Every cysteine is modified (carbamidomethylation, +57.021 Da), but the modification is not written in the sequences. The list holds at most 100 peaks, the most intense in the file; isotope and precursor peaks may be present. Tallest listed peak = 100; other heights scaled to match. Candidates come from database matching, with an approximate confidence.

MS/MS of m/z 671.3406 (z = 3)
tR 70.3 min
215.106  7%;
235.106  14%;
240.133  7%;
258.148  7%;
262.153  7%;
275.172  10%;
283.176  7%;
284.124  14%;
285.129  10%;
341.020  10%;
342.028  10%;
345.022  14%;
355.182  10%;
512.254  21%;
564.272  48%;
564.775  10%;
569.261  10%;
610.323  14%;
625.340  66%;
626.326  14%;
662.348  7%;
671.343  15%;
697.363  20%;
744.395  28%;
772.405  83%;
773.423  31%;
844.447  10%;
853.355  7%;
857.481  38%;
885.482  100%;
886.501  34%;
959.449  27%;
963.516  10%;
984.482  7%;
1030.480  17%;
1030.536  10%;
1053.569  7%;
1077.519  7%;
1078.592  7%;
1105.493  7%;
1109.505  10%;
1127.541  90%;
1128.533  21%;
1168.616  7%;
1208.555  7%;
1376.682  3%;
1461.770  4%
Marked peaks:
| m/z | ion |
|---|---|
| 275.17 | y2 +QK |
| 262.15 | y4++ +FT |
| 610.32 | y5 +S |
| 697.36 | y6 +S |
| 959.45 | y8 +DF |
| 1030.48 | y9 +A |
| 1127.54 | y10 +P |
| 564.27 | y10++ |
| 512.25 | b4 |
| 625.34 | b5 +I |
| 772.41 | b6 +F |
| 885.48 | b7 +I |
| 1053.57 | b9 +PA |
| 1168.62 | b10 +D |
| 258.15 | y2-NH3 |
| 1109.51 | y10-H2O |
| 671.34 | precursor+++ |
| 235.11 | internal FS |
| 284.12 | internal PAD |
| 564.78 | y10++ isotope |
Sequence: RPEEIFIPADFSSFTQK
Match confidence: 99%
Mods: none
Formula: C93H138N22O28
Calculated monoisotopic mass: 2011.0051 Da
Mass error: -2.5 ppm
Intensity explained: 64%
Bond coverage: 11 of 16
Neutral mass: 2011.000 Da
Order not shown by the fragments: R1-E4, F14-T15, Q16-K17

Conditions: Material from Oncorhynchus mykiss was analysed. Recorded for this sample: material: posterior intestinal mucosa; treatment: mock exposure (sterile tryptic soya broth); time: 3 days post exposure; extract: FASP tryptic digest. Digested with trypsin. Measured on TripleTOF 5600.